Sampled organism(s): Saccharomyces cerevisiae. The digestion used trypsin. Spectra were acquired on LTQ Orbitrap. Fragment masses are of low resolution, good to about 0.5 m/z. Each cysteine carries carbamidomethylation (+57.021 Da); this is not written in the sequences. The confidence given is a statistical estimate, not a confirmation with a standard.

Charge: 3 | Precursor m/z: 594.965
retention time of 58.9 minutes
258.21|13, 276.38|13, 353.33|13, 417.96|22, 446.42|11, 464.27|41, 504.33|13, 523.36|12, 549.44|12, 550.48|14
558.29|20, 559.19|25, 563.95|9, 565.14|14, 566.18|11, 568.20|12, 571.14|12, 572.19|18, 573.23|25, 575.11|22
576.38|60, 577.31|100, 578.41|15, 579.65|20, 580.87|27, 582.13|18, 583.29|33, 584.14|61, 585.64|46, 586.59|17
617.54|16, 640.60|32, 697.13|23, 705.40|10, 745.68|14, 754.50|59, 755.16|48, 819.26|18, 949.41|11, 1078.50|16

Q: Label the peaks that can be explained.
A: 276.38 y2 | 504.33 y4 | 617.54 y5 | 949.41 y8 | 1078.50 y9 | 464.27 b4 | 577.31 b5 | 705.40 b6 | 353.33 b6^2+ | 417.96 b7^2+ | 584.14 b10^2+ | 640.60 b11^2+ | 697.13 b12^2+ | 754.50 b13^2+ | 819.26 b14^2+ | 258.21 y2-18 | 549.44 a5 | 446.42 b8^2+ or b4-18 | 578.41 b5 13C

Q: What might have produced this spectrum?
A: RLGHIQEGCDILDEK
Match confidence: confident

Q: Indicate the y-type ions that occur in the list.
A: y2, y4, y5, y8 and y9.

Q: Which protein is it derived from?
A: IML2-like protein YKR018C (YKR018C, P36114), residues 628 to 642.

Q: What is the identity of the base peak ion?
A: m/z 577.31: b5, the first 5 residues (RLGHI), charge 1+.

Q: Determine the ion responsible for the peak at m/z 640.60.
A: The signal at m/z 640.60 is annotated b11^2+: the first 11 residues (RLGHIQEGCDI), charge 2+.